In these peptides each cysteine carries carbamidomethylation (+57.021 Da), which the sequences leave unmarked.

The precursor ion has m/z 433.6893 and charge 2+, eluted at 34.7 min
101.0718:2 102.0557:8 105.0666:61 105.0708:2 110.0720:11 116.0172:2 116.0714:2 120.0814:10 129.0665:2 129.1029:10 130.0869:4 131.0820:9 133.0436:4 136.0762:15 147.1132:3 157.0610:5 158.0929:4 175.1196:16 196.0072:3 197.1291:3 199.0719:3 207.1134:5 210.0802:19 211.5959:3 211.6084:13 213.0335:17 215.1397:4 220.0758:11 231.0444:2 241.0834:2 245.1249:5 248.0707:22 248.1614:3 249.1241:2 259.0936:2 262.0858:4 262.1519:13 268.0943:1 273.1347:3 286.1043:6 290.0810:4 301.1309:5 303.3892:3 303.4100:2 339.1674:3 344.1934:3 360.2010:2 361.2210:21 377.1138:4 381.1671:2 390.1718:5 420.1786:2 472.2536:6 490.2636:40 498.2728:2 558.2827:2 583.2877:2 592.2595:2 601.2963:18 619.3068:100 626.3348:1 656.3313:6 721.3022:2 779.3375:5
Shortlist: {"SCEEVSR": "99%"}
Calculated mass: 865.3600 Da | Precursor error: +4.7 ppm | Matched intensity: 54% | Protein match: Isocitric dehydrogenase subunit beta (Idh3b, Q9VD58) | Organism: Drosophila melanogaster | Precursor neutral mass: 865.364 Da
Fragment assignments:
- immonium E, 102.0557
- immonium C(cam), 133.0436
- y1-NH3, 158.0929
- y1, 175.1196
- a2, 220.0758
- int EE-H2O, 241.0834
- y2-NH3, 245.1249
- b2, 248.0707
- int EE, 259.0936
- int CE-CO, 262.0858
- y2, 262.1519
- int CE, 290.0810
- y3-NH3, 344.1934
- y3, 361.2210
- b3, 377.1138
- y6-H2O^2, 381.1671
- y6^2, 390.1718
- y4-H2O, 472.2536
- y4, 490.2636
- y5-H2O, 601.2963
- y5, 619.3068
- y6, 779.3375

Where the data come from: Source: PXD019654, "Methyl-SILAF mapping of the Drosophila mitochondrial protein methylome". The sample originates from Drosophila melanogaster. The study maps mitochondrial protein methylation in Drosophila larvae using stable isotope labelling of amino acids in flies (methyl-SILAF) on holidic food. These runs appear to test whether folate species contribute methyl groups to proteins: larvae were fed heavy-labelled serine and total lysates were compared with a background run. Enzyme: trypsin. Method used for fragmentation: HCD.